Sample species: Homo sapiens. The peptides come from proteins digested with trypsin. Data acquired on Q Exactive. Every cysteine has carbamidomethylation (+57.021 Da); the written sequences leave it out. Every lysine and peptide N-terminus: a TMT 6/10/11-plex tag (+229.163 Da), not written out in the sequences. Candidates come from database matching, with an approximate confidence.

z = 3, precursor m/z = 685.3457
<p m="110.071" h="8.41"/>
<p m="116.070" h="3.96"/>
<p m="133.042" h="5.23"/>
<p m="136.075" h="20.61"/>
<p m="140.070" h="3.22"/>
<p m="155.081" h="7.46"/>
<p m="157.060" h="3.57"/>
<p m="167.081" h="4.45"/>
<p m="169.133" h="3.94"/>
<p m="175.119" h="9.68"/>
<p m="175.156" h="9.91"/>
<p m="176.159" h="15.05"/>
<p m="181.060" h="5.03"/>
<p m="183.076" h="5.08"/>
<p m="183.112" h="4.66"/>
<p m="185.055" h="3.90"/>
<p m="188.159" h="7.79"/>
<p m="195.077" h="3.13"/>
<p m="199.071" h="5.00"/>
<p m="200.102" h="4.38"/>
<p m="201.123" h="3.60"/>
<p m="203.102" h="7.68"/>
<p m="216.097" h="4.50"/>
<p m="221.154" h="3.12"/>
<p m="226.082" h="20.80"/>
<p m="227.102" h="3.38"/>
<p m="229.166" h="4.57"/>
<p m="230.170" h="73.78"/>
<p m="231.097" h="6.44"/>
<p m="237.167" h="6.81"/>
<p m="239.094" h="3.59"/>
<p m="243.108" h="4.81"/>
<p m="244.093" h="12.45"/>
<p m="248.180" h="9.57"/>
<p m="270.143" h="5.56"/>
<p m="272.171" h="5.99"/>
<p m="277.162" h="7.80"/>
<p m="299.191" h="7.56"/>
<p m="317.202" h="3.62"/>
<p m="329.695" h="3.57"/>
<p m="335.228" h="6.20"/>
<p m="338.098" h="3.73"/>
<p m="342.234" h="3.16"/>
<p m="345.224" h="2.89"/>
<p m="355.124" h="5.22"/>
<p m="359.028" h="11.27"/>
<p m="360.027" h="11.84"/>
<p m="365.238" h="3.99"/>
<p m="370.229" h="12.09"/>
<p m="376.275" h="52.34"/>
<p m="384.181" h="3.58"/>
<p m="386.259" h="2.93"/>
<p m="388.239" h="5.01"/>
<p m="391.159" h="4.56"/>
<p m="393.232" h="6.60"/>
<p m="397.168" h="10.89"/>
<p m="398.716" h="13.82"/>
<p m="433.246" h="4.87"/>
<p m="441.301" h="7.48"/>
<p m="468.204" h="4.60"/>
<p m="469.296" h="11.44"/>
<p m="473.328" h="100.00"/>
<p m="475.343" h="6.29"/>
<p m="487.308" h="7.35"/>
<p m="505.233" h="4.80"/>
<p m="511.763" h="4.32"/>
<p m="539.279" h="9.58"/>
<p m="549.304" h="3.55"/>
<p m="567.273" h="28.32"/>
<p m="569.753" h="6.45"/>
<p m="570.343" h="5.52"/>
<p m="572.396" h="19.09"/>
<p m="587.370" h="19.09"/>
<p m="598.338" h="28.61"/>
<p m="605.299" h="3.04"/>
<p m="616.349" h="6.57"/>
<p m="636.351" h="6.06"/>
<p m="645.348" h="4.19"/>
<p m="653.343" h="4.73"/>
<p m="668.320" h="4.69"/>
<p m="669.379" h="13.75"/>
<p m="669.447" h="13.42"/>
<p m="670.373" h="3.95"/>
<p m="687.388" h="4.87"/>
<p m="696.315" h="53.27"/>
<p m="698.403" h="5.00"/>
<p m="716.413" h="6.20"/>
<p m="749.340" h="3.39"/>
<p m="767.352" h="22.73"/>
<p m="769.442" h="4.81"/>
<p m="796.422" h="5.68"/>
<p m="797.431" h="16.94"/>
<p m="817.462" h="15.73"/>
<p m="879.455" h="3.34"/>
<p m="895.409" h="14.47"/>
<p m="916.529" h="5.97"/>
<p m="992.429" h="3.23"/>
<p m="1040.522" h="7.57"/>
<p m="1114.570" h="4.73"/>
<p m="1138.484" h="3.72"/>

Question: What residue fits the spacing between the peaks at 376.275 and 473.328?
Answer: A difference of 97.053 is observed; it matches proline (P), residue mass 97.053.

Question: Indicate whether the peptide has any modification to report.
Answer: Yes. The peptide carries the following: phosphorylation on S1.

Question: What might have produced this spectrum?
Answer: S[Phospho]AVEAQNEVTENPK
Confidence: near certain

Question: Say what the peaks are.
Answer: 376.275 = y1, 473.328 = y2, 237.167 = y2++, 587.370 = y3, 716.413 = y4, 817.462 = y5, 916.529 = y6, 397.168 = b1, 468.204 = b2, 567.273 = b3, 696.315 = b4, 767.352 = b5, 895.409 = b6, 570.343 = y3-NH3, 698.403 = y4-H2O, 370.229 = b2-H3PO4, 469.296 = b3-H3PO4, 598.338 = b4-H3PO4, 669.379 = b5-H3PO4, 749.340 = b5-H2O, 797.431 = b6-H3PO4, 992.429 = b7-NH3, 1040.522 = b8-H3PO4, 539.279 = a3, 668.320 = a4, 183.112 = int. VT-H2O, 200.102 = int. AQ, 201.123 = int. VT, 203.102 = int. TE-CO, 216.097 = int. NE-CO, 226.082 = int. NE-H2O, 231.097 = int. TE, 243.108 = int. QN, 244.093 = int. NE, 230.170 = whole tag

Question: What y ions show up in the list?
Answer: y1, y2, y3, y4, y5 and y6.

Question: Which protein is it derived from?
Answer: Leucine-rich repeat flightless-interacting protein 1 (LRRFIP1, Q32MZ4), residues 618 to 631.

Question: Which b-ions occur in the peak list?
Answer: b1, b2, b3, b4, b5 and b6.

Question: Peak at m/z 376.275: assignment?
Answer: At m/z 376.275: y1, corresponding to the last residue (K), charge 1+.